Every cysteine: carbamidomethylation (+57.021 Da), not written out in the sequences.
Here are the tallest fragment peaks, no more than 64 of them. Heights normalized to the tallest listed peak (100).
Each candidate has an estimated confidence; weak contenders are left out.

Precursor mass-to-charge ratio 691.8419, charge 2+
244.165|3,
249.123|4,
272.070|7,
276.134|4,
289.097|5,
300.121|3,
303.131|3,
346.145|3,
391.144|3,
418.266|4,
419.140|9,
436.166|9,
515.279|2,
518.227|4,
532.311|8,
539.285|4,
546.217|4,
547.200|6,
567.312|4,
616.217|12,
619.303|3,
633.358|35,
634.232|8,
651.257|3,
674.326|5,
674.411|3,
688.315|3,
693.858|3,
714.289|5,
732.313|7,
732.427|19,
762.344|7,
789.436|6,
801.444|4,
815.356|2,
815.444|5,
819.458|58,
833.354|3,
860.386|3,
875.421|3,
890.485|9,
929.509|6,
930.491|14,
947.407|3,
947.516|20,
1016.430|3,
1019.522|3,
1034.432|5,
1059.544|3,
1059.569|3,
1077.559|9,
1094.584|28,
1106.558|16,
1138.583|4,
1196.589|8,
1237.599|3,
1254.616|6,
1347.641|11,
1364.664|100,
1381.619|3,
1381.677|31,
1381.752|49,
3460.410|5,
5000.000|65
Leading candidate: FESETDTEVVVK - fairly confident
Intensity explained: 6%
Bonds covered: 5 of 11
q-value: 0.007
Order taken from the database: F1-E2, T7-K12
Ions assigned: [(249.123, "a2+"), (674.411, "y6+"), (789.436, "y7+"), (890.485, "y8+"), (1019.522, "y9+"), (1106.558, "y10+")]

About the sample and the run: The sample material stems from Adineta vaga. Sample conditions: material: whole animal soluble protein extract. The protease used was trypsin. Acquisition was done on timsTOF Pro.